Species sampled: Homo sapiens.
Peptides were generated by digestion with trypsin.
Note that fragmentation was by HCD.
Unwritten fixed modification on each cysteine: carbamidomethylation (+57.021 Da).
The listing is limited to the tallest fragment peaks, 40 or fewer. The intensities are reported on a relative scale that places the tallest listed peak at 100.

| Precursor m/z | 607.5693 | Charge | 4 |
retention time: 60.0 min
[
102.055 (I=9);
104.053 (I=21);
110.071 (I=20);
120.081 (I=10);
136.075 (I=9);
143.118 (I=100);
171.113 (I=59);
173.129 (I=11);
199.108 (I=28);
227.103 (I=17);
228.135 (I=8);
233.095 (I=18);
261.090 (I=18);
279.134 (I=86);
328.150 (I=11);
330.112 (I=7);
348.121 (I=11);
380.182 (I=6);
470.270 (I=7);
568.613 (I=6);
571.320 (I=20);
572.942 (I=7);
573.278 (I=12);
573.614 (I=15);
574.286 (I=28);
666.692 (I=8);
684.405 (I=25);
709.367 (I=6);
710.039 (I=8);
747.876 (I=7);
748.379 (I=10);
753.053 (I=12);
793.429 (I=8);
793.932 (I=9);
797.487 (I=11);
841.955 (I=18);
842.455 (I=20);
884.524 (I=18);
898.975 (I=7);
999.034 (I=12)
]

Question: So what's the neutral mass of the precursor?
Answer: 2426.248 Da. Working: subtract the proton mass 1.00728 from the m/z, then multiply by 4.

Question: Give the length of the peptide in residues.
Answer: Peptide length = 21 residues.

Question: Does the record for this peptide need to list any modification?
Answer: No modification to report.

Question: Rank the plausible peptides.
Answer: AVMESINPHKYCLSILTSHVK
Confidence in the match: 0.99

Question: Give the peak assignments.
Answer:
| m/z | ion |
|---|---|
| 470.270 | y4 |
| 571.320 | y5 |
| 684.405 | y6 |
| 797.487 | y7 |
| 884.524 | y8 |
| 793.429 | y13^2+ |
| 841.955 | y14^2+ |
| 898.975 | y15^2+ |
| 999.034 | y17^2+ |
| 709.367 | y18^3+ |
| 753.053 | y19^3+ |
| 171.113 | b2 |
| 143.118 | a2 |
| 228.135 | int. IN |
| 233.095 | int. ME-CO |
| 261.090 | int. ME |
| 330.112 | int. MES-H2O |
| 348.121 | int. MES |
| 102.055 | imm E |
| 104.053 | imm M |
| 110.071 | imm H |
| 136.075 | imm Y |
| 793.932 | y13^2+ isotope |
| 842.455 | y14^2+ isotope |

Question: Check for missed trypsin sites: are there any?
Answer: The chain stayed uncut after K10, which makes 1.